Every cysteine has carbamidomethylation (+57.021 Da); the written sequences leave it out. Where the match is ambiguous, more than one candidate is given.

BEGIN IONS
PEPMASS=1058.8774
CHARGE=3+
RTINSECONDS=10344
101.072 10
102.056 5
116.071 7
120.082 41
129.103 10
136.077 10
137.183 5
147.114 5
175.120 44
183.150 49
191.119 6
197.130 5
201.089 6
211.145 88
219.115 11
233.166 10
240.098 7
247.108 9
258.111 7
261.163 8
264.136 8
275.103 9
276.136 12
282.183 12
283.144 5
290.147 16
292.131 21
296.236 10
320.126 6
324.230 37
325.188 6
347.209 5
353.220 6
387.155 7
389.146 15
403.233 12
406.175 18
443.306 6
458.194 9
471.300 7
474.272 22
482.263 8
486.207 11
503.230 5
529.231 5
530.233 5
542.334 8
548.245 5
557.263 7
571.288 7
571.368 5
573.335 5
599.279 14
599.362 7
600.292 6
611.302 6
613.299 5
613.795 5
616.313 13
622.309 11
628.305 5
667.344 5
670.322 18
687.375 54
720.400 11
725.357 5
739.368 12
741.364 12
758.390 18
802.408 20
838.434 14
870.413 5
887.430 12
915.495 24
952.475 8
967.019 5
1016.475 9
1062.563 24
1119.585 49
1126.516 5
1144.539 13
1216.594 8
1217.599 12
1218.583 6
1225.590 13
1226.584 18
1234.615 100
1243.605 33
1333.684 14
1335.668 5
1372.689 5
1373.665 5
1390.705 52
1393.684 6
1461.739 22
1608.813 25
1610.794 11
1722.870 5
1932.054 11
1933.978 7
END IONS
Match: QYNPLAAEEQVPLIFAGVN(+0.98)GFLDNVALDR
How sure: very high
Modified residues: deamidation on N19
Monoisotopic mass: 3173.6033 Da
Mass error: +2.2 ppm
Intensity explained: 84%
Bonds covered: 24 of 28
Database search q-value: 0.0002
Organism: Candida albicans
Order taken from the database: Q1-Y2, P12-I14
Fragment ions: y1 at 175.120; y2 at 290.147; y3 at 403.233; y4 at 474.272; y5 at 573.335; y6 at 687.375; y7 at 802.408; y8 at 915.495; y9 at 1062.563; y10 at 1119.585; y11 at 1234.615; y12 at 1333.684; y12^2 at 667.344; y13 at 1390.705; y14 at 1461.739; y15 at 1608.813; y18 at 1932.054; b2 at 292.131; b3 at 406.175; b4 at 503.230; b5 at 616.313; b7 at 758.390; b8 at 887.430; b9 at 1016.475; b10 at 1144.539; b11 at 1243.605; y11-H2O at 1216.594; y11-NH3 at 1217.599; y13-H2O at 1372.689; y13-NH3 at 1373.665; b2-NH3 at 275.103; b3-NH3 at 389.146; b4-NH3 at 486.207; b5-NH3 at 599.279; b6-NH3 at 670.322; b7-NH3 at 741.364; b8-NH3 at 870.413; b10-H2O at 1126.516; b11-H2O at 1225.590; b11-NH3 at 1226.584; a1 at 101.072; a2 at 264.136; PL-CO internal at 183.150; FA-CO internal at 191.119; VP internal at 197.130; AE internal at 201.089; PL internal at 211.145; FA internal at 219.115; IF-CO internal at 233.166; EQ-H2O internal at 240.098; EQ internal at 258.111; IF internal at 261.163; FAG internal at 276.136; PLA internal at 282.183; N(+0.98)GF internal at 320.126; PLI internal at 324.230; NPL internal at 325.188; PLAA internal at 353.220; EEQ internal at 387.155; AEEQ internal at 458.194; PLIF internal at 471.300; PLAAE internal at 482.263; PLIFA internal at 542.334; PLIFAG internal at 599.362; immonium E at 102.056; immonium F at 120.082; immonium Y at 136.077

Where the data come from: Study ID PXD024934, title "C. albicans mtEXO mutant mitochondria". Source organism: Candida albicans. Sample conditions: material: isolated mitochondria; extract: FASP trypsin digest. The sample was digested using trypsin. Fragmentation by HCD; spectra measured on LTQ Orbitrap Elite.